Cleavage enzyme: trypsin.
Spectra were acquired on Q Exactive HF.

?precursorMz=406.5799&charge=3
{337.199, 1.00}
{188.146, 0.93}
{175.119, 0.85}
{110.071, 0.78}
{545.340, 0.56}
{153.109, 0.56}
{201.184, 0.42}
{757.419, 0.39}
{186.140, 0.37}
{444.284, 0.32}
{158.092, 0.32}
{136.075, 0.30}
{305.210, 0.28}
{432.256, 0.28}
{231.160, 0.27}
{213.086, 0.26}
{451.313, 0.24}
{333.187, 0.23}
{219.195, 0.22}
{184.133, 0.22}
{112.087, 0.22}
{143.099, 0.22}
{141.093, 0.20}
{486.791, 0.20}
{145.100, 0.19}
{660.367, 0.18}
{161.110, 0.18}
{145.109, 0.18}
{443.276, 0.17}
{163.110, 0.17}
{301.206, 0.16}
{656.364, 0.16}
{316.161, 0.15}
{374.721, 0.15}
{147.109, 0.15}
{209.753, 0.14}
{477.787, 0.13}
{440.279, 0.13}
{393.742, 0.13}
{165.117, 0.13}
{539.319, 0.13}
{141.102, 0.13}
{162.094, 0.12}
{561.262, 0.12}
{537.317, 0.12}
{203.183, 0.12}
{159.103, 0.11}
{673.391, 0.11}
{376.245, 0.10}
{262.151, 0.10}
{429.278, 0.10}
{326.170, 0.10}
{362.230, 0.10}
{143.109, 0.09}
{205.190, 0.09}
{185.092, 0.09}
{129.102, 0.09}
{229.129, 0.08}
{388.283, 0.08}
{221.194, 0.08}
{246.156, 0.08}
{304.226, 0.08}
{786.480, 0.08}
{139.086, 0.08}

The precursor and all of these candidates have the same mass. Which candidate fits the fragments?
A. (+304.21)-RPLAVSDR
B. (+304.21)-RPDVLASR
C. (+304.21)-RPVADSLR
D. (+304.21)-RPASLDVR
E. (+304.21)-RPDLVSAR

Select E ((+304.21)-RPDLVSAR).

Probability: 99%
Ion assignments: 112.087 [immonium R-NH3]; 158.092 [y1-NH3]; 175.119 [y1]; 229.129 [y2-NH3]; 231.160 [b1²⁺]; 246.156 [y2]; 305.210 [cleaved tag]; 316.161 [y3-NH3]; 326.170 [internal PDL]; 333.187 [y3]; 337.199 [b3²⁺]; 393.742 [b4²⁺]; 432.256 [y4]; 443.276 [b5²⁺]; 477.787 [b6-H2O²⁺]; 486.791 [b6²⁺]; 545.340 [y5]; 656.364 [b3-NH3]; 660.367 [y6]; 673.391 [b3]; 757.419 [y7]; 786.480 [b4]